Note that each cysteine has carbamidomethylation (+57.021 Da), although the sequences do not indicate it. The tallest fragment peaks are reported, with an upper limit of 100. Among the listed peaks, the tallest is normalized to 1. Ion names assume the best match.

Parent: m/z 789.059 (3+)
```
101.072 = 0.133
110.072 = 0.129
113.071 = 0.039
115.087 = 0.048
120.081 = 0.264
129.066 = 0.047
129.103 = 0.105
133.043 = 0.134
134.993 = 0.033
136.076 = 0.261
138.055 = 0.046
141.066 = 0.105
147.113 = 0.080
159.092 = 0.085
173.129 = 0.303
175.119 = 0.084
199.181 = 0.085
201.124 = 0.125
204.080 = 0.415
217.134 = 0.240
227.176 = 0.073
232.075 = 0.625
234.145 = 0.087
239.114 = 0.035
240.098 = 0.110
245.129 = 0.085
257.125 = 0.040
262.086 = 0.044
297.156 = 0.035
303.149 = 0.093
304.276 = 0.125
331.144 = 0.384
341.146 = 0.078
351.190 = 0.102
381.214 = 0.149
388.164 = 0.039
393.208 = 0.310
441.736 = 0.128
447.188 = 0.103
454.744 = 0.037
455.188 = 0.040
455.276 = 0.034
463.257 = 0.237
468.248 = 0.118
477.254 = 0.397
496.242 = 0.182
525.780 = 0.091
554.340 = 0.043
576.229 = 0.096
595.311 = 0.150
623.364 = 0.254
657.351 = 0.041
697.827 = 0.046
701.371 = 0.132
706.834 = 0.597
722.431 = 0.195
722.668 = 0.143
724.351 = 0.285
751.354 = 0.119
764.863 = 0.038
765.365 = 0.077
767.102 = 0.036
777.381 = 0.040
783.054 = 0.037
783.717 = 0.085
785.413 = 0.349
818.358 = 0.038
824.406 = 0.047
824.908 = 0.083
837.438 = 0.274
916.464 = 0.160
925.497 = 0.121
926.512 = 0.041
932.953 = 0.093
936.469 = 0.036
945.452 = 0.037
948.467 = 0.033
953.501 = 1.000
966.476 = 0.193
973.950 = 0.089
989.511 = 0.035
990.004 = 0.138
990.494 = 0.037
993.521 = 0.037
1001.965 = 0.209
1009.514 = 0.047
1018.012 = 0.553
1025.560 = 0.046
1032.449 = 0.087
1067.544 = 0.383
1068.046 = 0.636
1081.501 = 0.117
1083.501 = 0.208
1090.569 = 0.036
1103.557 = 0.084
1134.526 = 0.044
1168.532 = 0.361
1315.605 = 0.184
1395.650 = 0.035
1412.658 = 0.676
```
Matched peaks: 101.072 imm(Q) | 120.081 imm(F) | 129.103 y1-H2O | 133.043 a1 | 147.113 y1 | 204.080 a2 | 217.134 internal PF-CO | 232.075 b2 | 234.145 y2 | 245.129 internal PF | 297.156 internal QPA | 303.149 a3 | 331.144 b3 | 381.214 y3 | 388.164 b4 | 393.208 b7(2+) | 441.736 b8(2+) | 447.188 internal PFSD | 455.276 internal GLRQ | 468.248 b9-H2O(2+) | 477.254 b9(2+) | 496.242 y4 | 525.780 b10(2+) | 576.229 internal PFSDE | 595.311 y5 | 657.351 b6 | 697.827 y12-H2O(2+) | 706.834 y12(2+) | 724.351 y6 | 764.863 b14(2+) | 783.054 p-H2O(3+) | 785.413 b7 | 837.438 y7 | 932.953 y16(2+) | 936.469 b9-NH3 | 948.467 y8-H2O | 953.501 b9 | 966.476 y8 | 989.511 y17(2+) | 1018.012 y18(2+) | 1067.544 y19(2+) | 1068.046 y19(2+)+i | 1081.501 y9 | 1168.532 y10 | 1315.605 y11 | 1412.658 y12
Leading candidate: CAVGLRQPAPFSDEIEVDFSK, 0.99
Matched intensity: 67%; Source protein: Choline-phosphate cytidylyltransferase A (PCYT1A, P49585); Location: 37-57; Species: Homo sapiens; Order not shown by the fragments: C1-A2

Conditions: The origin of the sample is Homo sapiens. Recorded for this sample: strain: U2OS; material: cells; method: Q Exactive HF. The proteins had been digested by trypsin. Note that fragmentation was by HCD.